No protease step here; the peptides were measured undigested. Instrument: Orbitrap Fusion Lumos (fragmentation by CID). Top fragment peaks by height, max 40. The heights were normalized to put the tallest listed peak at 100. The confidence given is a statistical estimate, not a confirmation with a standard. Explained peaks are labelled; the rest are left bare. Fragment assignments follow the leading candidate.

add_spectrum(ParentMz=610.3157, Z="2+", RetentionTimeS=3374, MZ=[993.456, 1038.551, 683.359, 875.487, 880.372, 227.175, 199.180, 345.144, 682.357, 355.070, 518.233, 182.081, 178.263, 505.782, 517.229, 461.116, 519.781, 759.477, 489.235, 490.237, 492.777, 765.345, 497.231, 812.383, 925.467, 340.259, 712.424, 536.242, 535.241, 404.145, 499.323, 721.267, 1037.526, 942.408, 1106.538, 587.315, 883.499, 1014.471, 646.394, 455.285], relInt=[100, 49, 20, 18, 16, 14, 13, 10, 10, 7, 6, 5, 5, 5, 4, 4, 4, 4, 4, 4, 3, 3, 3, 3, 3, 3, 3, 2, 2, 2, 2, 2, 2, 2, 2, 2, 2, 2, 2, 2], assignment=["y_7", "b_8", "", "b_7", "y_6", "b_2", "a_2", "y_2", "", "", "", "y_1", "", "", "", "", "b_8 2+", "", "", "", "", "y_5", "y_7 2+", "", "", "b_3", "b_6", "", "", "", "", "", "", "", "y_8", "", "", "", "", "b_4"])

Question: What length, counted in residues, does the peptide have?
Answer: 9 residues in total.

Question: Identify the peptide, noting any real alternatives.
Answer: IIIDKEYYY (confidence 99%)

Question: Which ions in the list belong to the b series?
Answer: b2, b3, b4, b6, b7 and b8.